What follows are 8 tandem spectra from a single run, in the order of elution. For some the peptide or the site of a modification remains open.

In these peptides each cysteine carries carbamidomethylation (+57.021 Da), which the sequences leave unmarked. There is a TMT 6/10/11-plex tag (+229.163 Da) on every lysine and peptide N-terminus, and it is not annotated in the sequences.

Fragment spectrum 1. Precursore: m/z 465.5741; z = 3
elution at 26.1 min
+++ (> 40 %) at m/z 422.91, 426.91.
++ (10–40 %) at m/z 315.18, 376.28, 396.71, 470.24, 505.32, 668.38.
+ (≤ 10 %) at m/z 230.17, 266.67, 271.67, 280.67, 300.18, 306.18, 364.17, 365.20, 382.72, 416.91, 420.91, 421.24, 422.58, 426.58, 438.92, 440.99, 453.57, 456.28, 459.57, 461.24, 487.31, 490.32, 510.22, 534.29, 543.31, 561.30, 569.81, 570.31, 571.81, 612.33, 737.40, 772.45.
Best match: RSSS[Phospho]YEK, probability 85%; or RSS[Phospho]SYEK, probability 10%
Modifications: phosphorylation on S4; Calculated monoisotopic mass: 1393.7008 Da; Protein's organism: Plasmodium falciparum; Residues whose order the peaks leave open: R1-S3
Ions assigned, taking the likeliest candidate:
315.18 → b4-H3PO4^2
668.38 → y3
376.28 → y1
505.32 → y2
396.71 → b5-H3PO4^2
230.17 → cleaved tag
510.22 → b6^2
461.24 → b6-H3PO4^2
459.57 → precursor-H2O^3
737.40 → y4-H3PO4
487.31 → y2-H2O
280.67 → b3^2
271.67 → b3-H2O^2
543.31 → b3-NH3
364.17 → b4^2
456.28 → b2-NH3

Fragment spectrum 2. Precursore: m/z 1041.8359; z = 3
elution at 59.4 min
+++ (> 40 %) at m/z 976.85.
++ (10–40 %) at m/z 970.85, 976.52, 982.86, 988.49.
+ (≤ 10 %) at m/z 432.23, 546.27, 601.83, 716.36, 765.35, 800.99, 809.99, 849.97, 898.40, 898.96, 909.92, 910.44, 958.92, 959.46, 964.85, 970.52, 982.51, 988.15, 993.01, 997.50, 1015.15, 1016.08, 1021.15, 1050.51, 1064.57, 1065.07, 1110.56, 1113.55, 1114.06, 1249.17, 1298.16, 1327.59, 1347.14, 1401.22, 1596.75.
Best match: SDSTYDNSLDKES[Phospho]S[Phospho]NEKK, probability 60%; or none of these, probability 40%
Ions assigned:
898.40 → b6
1327.59 → b10
898.96 → y8^2
1065.07 → y12-H3PO4^2+i
432.23 → b2
849.97 → y8-H3PO4^2
1114.06 → y12^2+i
1113.55 → y12^2
1064.57 → y12-H3PO4^2

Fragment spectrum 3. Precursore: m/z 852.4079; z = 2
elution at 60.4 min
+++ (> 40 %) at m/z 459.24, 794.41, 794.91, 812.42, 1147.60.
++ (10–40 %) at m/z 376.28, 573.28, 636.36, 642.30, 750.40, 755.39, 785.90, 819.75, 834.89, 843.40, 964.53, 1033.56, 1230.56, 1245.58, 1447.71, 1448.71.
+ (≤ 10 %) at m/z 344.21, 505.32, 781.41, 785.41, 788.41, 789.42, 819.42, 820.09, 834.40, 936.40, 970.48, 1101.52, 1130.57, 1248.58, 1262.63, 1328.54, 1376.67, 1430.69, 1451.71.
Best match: NDNS[Phospho]ITNMEK, probability 99%
Modifications: phosphorylation on S4; Calculated monoisotopic mass: 1702.8003 Da; Protein's organism: Plasmodium falciparum; Residues whose order the peaks leave open: I5-T6
Ions assigned:
1147.60 → y8-H3PO4
459.24 → b2
964.53 → y6
843.40 → precursor-H2O^2
642.30 → b4-H3PO4
755.39 → b5-H3PO4
1230.56 → b9-H3PO4
1033.56 → y7-H3PO4
376.28 → y1
1245.58 → y8
573.28 → b3
750.40 → y4
636.36 → y3
1328.54 → b9
505.32 → y2
1262.63 → y9-H3PO4
344.21 → b1
1101.52 → b8-H3PO4
970.48 → b7-H3PO4
936.40 → b6-H2O

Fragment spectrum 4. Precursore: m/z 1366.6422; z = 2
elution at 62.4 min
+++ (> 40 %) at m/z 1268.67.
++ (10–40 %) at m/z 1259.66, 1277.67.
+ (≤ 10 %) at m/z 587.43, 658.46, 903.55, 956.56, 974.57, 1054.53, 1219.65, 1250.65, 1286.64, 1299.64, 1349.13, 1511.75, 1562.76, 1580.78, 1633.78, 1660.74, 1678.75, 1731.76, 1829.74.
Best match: KAS[Phospho]NDS[Phospho]YENSDVNGAVSK, probability 90%
Modifications: phosphorylation on S3 and phosphorylation on S6; Calculated monoisotopic mass: 2731.2712 Da; Protein's organism: Plasmodium falciparum; Residues whose order the peaks leave open: S3-D5, Y7-E8, N9-D11, V12-K18
Ions assigned:
1054.53 → b5
1678.75 → y13
956.56 → b5-H3PO4
903.55 → y7
1580.78 → y13-H3PO4
1731.76 → b11-H3PO4
1219.65 → y10
1829.74 → b11
658.46 → b2
1511.75 → y12
1660.74 → y13-H2O
587.43 → b1

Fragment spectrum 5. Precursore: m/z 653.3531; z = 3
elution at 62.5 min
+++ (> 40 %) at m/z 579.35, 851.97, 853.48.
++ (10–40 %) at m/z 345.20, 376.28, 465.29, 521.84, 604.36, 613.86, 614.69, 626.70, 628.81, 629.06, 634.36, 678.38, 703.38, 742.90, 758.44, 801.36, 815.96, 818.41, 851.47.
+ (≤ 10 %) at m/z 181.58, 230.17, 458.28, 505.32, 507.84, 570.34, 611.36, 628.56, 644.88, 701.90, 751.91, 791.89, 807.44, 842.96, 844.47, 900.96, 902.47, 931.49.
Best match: DINKIDS[Phospho]EEK, probability 99%
Modifications: phosphorylation on S7; Calculated monoisotopic mass: 1957.0378 Da; Residues whose order the peaks leave open: N3-K4
Ions assigned:
579.35 → b6^2
703.38 → y4-H3PO4
613.86 → b7-H3PO4^2
758.44 → y9-H3PO4^2
521.84 → b5^2
634.36 → y3
801.36 → y4
818.41 → y5-H3PO4
742.90 → b9-H3PO4^2
376.28 → y1
465.29 → b4^2
678.38 → b8-H3PO4^2
345.20 → b1
505.32 → y2
701.90 → y8-H3PO4^2
230.17 → cleaved tag
807.44 → y9^2
791.89 → b9^2
931.49 → y6-H3PO4
644.88 → y7-H3PO4^2
458.28 → b2
570.34 → b6-H2O^2

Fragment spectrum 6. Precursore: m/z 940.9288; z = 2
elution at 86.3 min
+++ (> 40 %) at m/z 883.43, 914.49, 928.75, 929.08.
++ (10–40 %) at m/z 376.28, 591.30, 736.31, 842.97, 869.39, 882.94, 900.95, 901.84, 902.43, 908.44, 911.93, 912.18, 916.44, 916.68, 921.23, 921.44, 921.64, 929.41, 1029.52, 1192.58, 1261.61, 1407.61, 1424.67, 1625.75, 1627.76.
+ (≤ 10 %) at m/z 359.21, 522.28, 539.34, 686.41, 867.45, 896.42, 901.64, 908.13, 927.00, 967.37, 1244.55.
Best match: EYS[Phospho]YDNNFYK, probability 99%
Modifications: phosphorylation on S3; Calculated monoisotopic mass: 1879.8435 Da; Protein's organism: Plasmodium falciparum; Residues whose order the peaks leave open: none
Ions assigned:
914.49 → y5
869.39 → b5-H3PO4
1424.67 → y9-H3PO4
591.30 → b3-H3PO4
1261.61 → y8-H3PO4
1192.58 → y7
1407.61 → b9-H3PO4
376.28 → y1
1029.52 → y6
539.34 → y2
967.37 → b5
359.21 → b1
1244.55 → b8-H3PO4
686.41 → y3
522.28 → b2

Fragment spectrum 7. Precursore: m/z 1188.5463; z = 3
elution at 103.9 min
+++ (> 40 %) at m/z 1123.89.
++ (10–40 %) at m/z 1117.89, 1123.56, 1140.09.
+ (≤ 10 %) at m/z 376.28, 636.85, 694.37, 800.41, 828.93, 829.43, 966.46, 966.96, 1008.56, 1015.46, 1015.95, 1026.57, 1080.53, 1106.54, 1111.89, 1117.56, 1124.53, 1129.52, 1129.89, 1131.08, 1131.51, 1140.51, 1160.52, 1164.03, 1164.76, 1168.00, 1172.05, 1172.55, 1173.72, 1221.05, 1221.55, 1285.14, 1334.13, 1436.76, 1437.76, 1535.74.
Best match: IGGNNDKDDSLS[Phospho]CDNISNGYLS[Phospho]ETK, probability 30%; or IGGNNDKDDS[Phospho]LSCDNISNGYLS[Phospho]ETK, probability 30%; or IGGNNDKDDSLS[Phospho]CDNISNGYLSET[Phospho]K, probability 10%; or IGGNNDKDDS[Phospho]LSCDNISNGYLSET[Phospho]K, probability 10%; or none of these, probability 20%
Ions assigned, taking the likeliest candidate:
694.37 → b9^2
966.96 → b14-H3PO4^2+i
800.41 → b6
636.85 → b8^2
1015.95 → b14^2+i
1221.55 → b18-NH3^2+i
966.46 → b14-H3PO4^2
1172.55 → b17^2
1015.46 → b14^2
1437.76 → y11-H3PO4+i
376.28 → y1
829.43 → b12-H3PO4^2+i
1164.03 → b17-NH3^2
828.93 → b12-H3PO4^2
1008.56 → y7-H3PO4
1221.05 → b18-NH3^2
1106.54 → y7
1436.76 → y11-H3PO4

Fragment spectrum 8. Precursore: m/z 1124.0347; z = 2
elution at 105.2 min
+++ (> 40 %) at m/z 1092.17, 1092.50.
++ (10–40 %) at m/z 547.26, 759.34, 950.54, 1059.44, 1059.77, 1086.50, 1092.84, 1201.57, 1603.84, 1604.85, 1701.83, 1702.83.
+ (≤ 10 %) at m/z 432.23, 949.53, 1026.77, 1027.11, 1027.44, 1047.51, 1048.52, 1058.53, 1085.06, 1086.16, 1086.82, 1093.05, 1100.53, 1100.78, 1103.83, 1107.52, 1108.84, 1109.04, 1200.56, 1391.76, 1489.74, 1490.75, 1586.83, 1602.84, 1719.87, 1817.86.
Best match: SDDPDNVLDLNS[Phospho]YNK, probability 90%
Modifications: phosphorylation on S12; Calculated monoisotopic mass: 2246.0510 Da; Protein's organism: Plasmodium falciparum; Residues whose order the peaks leave open: S1-D2, P4-D5, N6-D9, L10-K15
Ions assigned:
547.26 → b3
759.34 → b5
950.54 → y6-H3PO4+i
949.53 → y6-H3PO4
1200.56 → b9
432.23 → b2
1048.52 → y6+i
1602.84 → y12-H3PO4
1047.51 → y6

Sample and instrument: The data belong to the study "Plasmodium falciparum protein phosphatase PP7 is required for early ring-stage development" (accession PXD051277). Organism of origin: Plasmodium falciparum 3D7. The study examines the role of the calcium-dependent phosphatase PP7 in asexual blood-stage Plasmodium falciparum using a rapamycin-inducible DiCre gene disruption line. Schizonts from vehicle (DMSO) and rapamycin-treated PP7-HA:loxP parasites (five replicates each) were pooled into one TMT10plex set for phosphoproteomics, so each run mixes both conditions. enzyme=trypsin. Which instrument and fragmentation? Orbitrap Eclipse and CID.